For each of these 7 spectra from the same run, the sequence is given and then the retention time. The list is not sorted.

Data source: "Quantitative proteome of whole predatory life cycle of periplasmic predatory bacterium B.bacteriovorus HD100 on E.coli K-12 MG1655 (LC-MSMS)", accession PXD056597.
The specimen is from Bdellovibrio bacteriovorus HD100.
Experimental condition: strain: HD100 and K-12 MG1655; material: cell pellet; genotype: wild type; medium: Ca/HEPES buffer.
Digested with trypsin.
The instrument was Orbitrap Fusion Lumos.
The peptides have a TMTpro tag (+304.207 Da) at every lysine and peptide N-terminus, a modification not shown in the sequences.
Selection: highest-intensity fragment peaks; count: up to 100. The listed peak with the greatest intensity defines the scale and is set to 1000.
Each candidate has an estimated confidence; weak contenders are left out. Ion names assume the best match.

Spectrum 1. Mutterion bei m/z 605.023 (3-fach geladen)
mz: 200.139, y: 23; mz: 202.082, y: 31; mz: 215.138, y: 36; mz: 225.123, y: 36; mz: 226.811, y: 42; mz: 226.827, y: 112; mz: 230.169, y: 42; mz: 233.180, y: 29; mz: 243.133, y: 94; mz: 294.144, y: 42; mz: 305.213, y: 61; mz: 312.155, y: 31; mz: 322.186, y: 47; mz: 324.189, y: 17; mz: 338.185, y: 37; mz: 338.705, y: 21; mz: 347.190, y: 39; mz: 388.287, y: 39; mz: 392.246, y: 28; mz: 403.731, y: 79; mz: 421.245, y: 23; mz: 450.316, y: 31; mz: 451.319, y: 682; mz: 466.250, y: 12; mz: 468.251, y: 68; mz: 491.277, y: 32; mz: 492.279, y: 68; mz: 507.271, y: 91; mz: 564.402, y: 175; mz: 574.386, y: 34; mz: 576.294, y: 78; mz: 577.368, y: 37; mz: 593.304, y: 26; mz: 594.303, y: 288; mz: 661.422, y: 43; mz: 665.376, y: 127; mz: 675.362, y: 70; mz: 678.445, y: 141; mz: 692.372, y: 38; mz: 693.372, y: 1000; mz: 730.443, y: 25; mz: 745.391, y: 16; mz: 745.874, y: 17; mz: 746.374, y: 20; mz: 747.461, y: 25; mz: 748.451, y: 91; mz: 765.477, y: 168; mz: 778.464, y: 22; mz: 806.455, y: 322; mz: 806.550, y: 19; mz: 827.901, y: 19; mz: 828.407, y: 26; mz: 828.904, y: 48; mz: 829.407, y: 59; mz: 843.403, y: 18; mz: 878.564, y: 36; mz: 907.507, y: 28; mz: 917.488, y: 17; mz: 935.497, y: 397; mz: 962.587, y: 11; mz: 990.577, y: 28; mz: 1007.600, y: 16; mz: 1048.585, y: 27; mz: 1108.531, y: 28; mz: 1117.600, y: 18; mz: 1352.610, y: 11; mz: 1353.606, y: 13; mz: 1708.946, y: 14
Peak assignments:
m/z 451.319: y1 +K
m/z 564.402: y2 +I
m/z 678.445: y3 +N
m/z 765.477: y4 +S
m/z 878.564: y5 +L
m/z 1007.600: y6 +E
m/z 392.246: b1 +S
m/z 507.271: b2 +D
m/z 594.303: b3 +S
m/z 693.372: b4 +V
m/z 806.455: b5 +I
m/z 935.497: b6 +E
m/z 1048.585: b7 +L
m/z 661.422: y3-NH3
m/z 747.461: y4-H2O
m/z 748.451: y4-NH3
m/z 990.577: y6-NH3
m/z 576.294: b3-H2O
m/z 675.362: b4-H2O
m/z 917.488: b6-H2O
m/z 1117.600: b8-H2O
m/z 665.376: a4
m/z 778.464: a5
m/z 907.507: a6
m/z 202.082: internal SN
m/z 215.138: internal IE-CO
m/z 225.123: internal IE-H2O
m/z 243.133: internal IE
m/z 305.213: tag ion
Possible peptides: {"SDSVIELSNIK": 0.99}
Eluted at 72.6 min

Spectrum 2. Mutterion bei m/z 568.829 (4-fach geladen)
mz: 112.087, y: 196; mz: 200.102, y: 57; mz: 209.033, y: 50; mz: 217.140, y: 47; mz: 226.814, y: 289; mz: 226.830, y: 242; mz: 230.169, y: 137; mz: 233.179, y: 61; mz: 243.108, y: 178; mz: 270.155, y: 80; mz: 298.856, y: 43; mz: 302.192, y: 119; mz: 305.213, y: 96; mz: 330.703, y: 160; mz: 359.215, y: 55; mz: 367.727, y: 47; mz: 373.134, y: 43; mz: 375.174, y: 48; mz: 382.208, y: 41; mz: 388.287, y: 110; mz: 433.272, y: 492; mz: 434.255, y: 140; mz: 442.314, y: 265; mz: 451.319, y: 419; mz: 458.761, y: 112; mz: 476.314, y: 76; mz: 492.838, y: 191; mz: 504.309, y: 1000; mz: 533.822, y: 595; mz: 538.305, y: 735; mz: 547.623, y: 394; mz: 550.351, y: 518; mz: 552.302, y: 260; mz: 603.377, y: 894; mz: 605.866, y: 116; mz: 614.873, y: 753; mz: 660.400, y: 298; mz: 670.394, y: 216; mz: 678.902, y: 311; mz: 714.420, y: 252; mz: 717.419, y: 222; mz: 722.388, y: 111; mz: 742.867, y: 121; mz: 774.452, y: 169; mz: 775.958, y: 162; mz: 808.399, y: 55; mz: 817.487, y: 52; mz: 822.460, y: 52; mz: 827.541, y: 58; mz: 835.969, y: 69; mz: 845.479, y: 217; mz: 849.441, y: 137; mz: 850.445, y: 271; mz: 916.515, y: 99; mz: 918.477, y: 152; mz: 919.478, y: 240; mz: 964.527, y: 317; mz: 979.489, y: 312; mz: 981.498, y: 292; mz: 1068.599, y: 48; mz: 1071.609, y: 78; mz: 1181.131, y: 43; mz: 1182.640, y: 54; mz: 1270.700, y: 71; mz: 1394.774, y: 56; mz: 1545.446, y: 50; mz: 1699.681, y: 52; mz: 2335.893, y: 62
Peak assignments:
m/z 451.319: y1 +K
m/z 442.314: y2²⁺ +K
m/z 492.838: y3²⁺ +T
m/z 550.351: y4²⁺ +D
m/z 614.873: y5²⁺ +E
m/z 678.902: y6²⁺ +Q
m/z 714.420: y7²⁺ +A
m/z 538.305: y9³⁺ +GQ
m/z 433.272: b1 +Q
m/z 504.309: b2 +A
m/z 603.377: b3 +V
m/z 660.400: b4 +G
m/z 717.419: b5 +G
m/z 845.479: b6 +Q
m/z 916.515: b7 +A
m/z 605.866: y5-H2O²⁺
m/z 670.394: y6-NH3²⁺
m/z 476.314: a2
m/z 817.487: a6
m/z 200.102: internal QA
m/z 243.108: internal GGQ
m/z 373.134: internal QED
m/z 305.213: tag ion
Possible peptides: {"QAVGGQAQEDTKK": 0.99}
Eluted at 39.7 min

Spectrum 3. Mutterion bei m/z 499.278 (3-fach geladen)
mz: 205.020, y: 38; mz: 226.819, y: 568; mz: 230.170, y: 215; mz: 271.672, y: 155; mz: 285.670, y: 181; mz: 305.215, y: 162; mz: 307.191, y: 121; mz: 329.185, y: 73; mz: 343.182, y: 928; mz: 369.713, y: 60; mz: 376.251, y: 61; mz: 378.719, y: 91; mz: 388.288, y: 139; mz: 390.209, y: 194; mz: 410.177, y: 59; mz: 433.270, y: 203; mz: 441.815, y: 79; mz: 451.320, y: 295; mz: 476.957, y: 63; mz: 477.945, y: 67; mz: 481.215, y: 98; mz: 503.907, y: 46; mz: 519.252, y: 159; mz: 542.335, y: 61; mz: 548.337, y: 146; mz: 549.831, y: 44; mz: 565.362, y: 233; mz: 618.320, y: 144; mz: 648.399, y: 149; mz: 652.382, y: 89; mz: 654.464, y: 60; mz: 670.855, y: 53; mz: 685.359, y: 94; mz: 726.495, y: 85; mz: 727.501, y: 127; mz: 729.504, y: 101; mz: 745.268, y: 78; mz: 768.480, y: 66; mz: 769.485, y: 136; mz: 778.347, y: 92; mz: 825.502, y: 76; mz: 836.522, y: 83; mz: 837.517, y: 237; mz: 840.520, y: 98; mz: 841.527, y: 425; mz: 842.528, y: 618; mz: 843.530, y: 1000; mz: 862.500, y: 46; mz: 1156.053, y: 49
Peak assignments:
m/z 451.320: y1 +K
m/z 565.362: y2 +N
m/z 376.251: b1 +A
m/z 433.270: b2 +G
m/z 285.670: b3²⁺ +H
m/z 685.359: b4 +D
m/z 343.182: b4²⁺
m/z 548.337: y2-NH3
m/z 648.399: y3-CH4SO
m/z 862.500: y5-CH4SO
m/z 542.335: a3
m/z 477.945: parent-CH4SO³⁺
m/z 305.215: tag ion
Possible peptides: {"AGHDVM(ox)NK": 0.99}
Eluted at 29.7 min

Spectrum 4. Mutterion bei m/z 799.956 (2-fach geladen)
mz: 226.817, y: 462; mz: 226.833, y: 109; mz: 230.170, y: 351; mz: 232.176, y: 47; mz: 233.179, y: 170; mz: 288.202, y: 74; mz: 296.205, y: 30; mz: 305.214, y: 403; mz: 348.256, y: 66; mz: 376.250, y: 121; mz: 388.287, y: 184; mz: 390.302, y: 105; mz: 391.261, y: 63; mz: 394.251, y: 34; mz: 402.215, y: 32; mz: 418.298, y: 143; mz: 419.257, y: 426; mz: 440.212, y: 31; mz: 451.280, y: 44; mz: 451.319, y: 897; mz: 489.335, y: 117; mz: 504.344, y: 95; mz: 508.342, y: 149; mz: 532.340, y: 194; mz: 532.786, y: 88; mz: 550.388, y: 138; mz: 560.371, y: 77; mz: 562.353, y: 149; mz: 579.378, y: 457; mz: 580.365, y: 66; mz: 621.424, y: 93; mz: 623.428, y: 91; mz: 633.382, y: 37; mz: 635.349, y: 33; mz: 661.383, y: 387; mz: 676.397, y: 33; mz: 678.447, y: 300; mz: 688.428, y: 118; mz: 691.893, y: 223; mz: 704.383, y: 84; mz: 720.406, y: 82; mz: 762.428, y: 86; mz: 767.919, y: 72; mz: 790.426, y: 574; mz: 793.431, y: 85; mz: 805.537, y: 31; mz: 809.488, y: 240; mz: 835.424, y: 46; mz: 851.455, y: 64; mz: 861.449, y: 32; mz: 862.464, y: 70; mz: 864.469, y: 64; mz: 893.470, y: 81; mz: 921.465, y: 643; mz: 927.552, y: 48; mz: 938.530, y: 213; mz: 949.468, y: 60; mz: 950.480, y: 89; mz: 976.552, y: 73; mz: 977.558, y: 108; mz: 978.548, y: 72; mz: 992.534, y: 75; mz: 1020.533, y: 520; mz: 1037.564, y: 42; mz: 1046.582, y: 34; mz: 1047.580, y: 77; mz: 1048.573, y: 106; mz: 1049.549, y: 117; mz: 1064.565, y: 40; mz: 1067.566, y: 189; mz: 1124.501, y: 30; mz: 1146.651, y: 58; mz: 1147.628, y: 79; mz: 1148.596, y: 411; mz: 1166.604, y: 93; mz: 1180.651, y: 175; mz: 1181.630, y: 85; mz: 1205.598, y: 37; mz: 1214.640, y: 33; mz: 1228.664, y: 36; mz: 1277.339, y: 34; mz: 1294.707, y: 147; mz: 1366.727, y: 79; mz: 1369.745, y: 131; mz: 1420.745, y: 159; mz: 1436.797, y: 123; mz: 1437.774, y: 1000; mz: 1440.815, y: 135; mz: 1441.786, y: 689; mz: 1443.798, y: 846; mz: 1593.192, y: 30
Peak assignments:
m/z 451.319: y1 +K
m/z 579.378: y2 +Q
m/z 678.447: y3 +V
m/z 809.488: y4 +M
m/z 938.530: y5 +E
m/z 1067.566: y6 +E
m/z 1180.651: y7 +L
m/z 419.257: b1 +N
m/z 532.340: b2 +L
m/z 661.383: b3 +E
m/z 790.426: b4 +E
m/z 921.465: b5 +M
m/z 1020.533: b6 +V
m/z 1148.596: b7 +Q
m/z 562.353: y2-NH3
m/z 391.261: a1
m/z 504.344: a2
m/z 633.382: a3
m/z 762.428: a4
m/z 893.470: a5
m/z 992.534: a6
m/z 305.214: tag ion
Possible peptides: {"NLEEMVQK": 0.99}
Eluted at 65.3 min

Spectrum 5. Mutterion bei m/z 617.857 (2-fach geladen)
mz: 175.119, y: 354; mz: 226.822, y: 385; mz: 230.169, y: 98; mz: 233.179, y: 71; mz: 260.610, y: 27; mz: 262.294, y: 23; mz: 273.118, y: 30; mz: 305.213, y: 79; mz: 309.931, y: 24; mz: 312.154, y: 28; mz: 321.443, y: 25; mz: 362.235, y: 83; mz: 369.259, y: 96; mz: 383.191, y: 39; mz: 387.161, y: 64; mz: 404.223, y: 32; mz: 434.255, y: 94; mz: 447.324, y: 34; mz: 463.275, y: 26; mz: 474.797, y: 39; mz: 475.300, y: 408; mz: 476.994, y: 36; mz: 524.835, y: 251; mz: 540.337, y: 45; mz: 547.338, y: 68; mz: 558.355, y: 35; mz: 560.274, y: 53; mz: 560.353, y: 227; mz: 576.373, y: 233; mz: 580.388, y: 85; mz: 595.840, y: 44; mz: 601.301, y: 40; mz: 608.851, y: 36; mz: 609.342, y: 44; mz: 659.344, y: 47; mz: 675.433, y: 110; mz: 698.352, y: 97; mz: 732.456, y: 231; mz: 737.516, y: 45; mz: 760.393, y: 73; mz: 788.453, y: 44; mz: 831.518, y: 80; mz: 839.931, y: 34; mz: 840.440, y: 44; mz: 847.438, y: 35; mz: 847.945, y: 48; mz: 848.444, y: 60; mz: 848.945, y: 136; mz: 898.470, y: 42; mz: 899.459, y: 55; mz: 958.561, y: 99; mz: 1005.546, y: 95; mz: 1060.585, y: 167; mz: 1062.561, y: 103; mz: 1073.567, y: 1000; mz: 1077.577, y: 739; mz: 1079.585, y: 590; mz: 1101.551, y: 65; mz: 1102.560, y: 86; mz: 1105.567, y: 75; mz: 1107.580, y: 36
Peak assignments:
m/z 175.119: y1 +R
m/z 560.274: y5
m/z 659.344: y6 +V
m/z 760.393: y7 +T
m/z 362.235: b1 +G
m/z 675.433: b4 +LTV
m/z 732.456: b5 +G
m/z 831.518: b6 +V
m/z 1060.585: b8 +ND
m/z 273.118: y2-NH3
m/z 387.161: y3-NH3
m/z 558.355: b3-H2O
m/z 447.324: a2
m/z 608.851: parent-H2O²⁺
m/z 609.342: parent-NH3²⁺
m/z 305.213: tag ion
Possible peptides: {"GLTVGVNDR": 0.99}
Eluted at 48.9 min

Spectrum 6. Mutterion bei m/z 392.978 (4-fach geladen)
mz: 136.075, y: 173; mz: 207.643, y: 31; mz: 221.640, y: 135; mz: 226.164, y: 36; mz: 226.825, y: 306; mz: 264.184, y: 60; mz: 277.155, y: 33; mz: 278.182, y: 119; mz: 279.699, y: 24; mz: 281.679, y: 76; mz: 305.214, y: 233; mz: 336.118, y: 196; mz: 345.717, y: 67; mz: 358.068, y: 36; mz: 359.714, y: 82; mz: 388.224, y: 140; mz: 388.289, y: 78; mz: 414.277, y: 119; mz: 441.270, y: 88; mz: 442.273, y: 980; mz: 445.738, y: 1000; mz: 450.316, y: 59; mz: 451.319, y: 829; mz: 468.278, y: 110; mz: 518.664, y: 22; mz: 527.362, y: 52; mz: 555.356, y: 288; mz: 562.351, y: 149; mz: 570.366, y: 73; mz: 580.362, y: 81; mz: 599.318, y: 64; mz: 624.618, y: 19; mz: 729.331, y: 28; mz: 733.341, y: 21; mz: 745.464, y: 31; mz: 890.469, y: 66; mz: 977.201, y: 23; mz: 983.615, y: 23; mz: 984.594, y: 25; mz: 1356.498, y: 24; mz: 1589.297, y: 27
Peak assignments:
m/z 451.319: y1 +K
m/z 226.164: y1²⁺
m/z 580.362: y2 +E
m/z 442.273: b1 +H
m/z 221.640: b1²⁺
m/z 555.356: b2 +I
m/z 278.182: b2²⁺
m/z 359.714: b3²⁺ +Y
m/z 388.224: b4²⁺ +G
m/z 890.469: b5 +D
m/z 445.738: b5²⁺
m/z 562.351: y2-H2O
m/z 281.679: y2-H2O²⁺
m/z 414.277: a1
m/z 527.362: a2
m/z 277.155: internal IY
m/z 336.118: internal YGD
m/z 136.075: immonium Y
m/z 305.214: tag ion
Possible peptides: {"HIYGDVEK": 0.99}
Eluted at 47.2 min

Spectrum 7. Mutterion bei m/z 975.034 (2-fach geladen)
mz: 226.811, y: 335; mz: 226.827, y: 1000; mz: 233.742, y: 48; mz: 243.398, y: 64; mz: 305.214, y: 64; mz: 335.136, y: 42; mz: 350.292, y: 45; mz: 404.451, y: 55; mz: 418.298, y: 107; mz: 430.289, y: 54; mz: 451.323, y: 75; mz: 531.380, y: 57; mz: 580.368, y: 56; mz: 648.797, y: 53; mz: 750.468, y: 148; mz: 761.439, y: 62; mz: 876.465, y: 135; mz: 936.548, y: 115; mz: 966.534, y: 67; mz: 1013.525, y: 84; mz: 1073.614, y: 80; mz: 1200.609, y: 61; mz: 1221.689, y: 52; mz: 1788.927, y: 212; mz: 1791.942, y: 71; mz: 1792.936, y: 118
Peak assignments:
m/z 451.323: y1 +K
m/z 580.368: y2 +E
m/z 750.468: y4 +GL
m/z 936.548: y5 +W
m/z 1073.614: y6 +H
m/z 418.298: b1 +I
m/z 531.380: b2 +L
m/z 761.439: b4 +DD
m/z 876.465: b5 +D
m/z 1013.525: b6 +H
m/z 966.534: parent-NH3²⁺
m/z 305.214: tag ion
Possible peptides: {"ILDDDHWGLEK": 0.99}
Eluted at 75.3 min